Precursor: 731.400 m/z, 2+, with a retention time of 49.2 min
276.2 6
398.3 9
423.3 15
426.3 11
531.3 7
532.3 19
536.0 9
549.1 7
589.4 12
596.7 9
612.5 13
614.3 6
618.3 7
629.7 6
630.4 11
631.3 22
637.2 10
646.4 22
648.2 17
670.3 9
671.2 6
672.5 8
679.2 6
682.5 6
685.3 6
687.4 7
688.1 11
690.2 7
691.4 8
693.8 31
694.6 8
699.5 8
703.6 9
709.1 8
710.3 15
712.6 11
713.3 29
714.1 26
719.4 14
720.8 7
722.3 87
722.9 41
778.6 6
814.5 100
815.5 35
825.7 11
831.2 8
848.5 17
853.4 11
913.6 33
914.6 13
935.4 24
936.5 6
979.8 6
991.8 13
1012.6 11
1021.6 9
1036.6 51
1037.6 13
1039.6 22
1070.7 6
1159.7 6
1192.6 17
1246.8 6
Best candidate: GIVGVTSNPTIFEK
Assignment confidence: 0.99
Modified residues: none
Calculated mass: 1460.7875 Da
Intensity explained: 33%
Cleavages seen: 7 of 13
Observed mass: 1460.785 Da
Residues the ladder does not order: G1-I2, G4-V5, N8-I11, E13-K14
Peak annotations: 722.3: precursor-H2O^2, 1036.6: y9, 935.4: y8, 646.4: y12^2, 1039.6: b11, 1192.6: y11, 848.5: y7, 423.3: y3, 710.3: b8-H2O, 1037.6: y9 13C, 426.3: b5, 1021.6: b11-H2O, 398.3: a5, 276.2: y2, 936.5: y8 13C, 614.3: b7

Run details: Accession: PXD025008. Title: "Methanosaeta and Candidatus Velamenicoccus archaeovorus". Recorded for this sample: run type: fraction series; organism: Methanosaeta and Candidatus Velamenicoccus archaeovorus (enrichment culture); material: cells; medium: methanogenic medium with limonene as carbon source; fraction: gel slice 02. Enzymatic digestion was performed using trypsin. Data were collected with CID fragmentation on LTQ Orbitrap Velos. Expect fragment mass errors of up to 0.5 m/z.